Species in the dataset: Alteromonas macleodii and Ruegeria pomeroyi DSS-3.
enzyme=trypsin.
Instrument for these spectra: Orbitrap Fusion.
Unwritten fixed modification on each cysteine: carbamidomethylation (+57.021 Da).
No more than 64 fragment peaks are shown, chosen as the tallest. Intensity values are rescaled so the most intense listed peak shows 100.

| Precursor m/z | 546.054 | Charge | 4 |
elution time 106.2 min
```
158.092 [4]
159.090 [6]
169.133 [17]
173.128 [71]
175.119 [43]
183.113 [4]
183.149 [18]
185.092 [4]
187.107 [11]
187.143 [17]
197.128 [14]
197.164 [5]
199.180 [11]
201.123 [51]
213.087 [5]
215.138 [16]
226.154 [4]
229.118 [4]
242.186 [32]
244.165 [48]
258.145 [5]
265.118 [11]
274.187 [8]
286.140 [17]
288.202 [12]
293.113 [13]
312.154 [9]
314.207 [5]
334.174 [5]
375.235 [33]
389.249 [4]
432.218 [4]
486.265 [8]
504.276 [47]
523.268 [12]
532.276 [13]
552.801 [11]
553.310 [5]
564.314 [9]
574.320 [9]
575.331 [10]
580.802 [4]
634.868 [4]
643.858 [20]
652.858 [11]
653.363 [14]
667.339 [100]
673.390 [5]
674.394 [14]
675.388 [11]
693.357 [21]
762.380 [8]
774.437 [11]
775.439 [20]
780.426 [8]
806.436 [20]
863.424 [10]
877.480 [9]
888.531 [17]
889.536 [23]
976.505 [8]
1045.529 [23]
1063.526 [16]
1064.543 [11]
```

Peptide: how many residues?
Residue count: 19.

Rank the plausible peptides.
#1 LKPVDAIHETLSPIYETVR, probability 0.99

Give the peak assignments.
175.119 → y1
274.187 → y2
375.235 → y3
504.276 → y4
667.339 → y5
334.174 → y5^2+
780.426 → y6
877.480 → y7
242.186 → b2
552.801 → b10^2+
652.858 → b12^2+
158.092 → y1-NH3
486.265 → y4-H2O
643.858 → b12-H2O^2+
286.140 → VDA internal
312.154 → PVD internal
653.363 → b12^2+ isotope

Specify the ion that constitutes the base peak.
m/z 667.339 is identified as y5, representing the last 5 residues (YETVR), charge 1+.

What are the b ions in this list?
b2, b10 and b12.

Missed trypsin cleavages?
Zero missed sites.